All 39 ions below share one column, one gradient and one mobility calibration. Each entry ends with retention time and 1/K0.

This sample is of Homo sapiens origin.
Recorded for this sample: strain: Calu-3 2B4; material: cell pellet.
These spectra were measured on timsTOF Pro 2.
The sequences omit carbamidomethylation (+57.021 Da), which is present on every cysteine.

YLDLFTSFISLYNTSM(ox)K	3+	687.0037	56.7	0.918
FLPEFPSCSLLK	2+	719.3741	45.9	1.026
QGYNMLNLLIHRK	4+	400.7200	37.5	0.699
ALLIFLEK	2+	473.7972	44.7	0.836
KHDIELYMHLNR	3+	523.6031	23.5	0.820
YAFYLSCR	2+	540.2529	32.4	0.883
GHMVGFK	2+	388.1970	10.2	0.748
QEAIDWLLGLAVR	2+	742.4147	54.4	1.004
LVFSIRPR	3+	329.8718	27.2	0.719
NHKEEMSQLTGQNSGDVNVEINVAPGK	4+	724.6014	31.4	0.918
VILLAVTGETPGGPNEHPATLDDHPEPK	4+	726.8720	36.6	0.989
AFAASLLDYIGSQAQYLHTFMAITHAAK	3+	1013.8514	55.2	1.210
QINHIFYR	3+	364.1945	20.1	0.739
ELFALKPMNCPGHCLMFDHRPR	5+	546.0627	35.5	0.865
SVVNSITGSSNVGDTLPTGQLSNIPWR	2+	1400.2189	47.6	1.364
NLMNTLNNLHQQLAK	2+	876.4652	39.3	1.140
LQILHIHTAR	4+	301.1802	21.0	0.690
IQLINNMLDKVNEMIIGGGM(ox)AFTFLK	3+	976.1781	57.4	1.053
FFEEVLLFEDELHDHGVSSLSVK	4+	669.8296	51.0	0.934
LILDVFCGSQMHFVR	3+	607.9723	46.0	0.908
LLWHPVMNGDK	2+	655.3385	29.4	0.959
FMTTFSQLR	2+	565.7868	35.4	0.904
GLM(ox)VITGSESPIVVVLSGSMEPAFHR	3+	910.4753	52.4	1.162
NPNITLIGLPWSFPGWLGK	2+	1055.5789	57.4	1.241
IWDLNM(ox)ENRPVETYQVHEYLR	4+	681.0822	37.8	0.944
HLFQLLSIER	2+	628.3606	40.5	0.944
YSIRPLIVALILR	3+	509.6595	50.9	0.839
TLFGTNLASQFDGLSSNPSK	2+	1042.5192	45.6	1.198
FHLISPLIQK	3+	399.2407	36.3	0.741
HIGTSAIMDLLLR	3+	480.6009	46.8	0.821
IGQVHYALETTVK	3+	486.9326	25.9	0.746
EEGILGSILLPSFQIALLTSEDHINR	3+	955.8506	56.9	1.163
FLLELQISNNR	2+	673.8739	43.4	0.979
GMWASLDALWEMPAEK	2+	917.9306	53.1	1.224
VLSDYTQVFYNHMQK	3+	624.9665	38.4	0.896
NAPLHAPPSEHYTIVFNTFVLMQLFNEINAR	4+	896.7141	55.5	1.109
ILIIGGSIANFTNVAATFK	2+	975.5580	52.7	1.203
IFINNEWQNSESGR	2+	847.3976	33.1	1.066
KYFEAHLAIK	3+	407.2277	22.6	0.739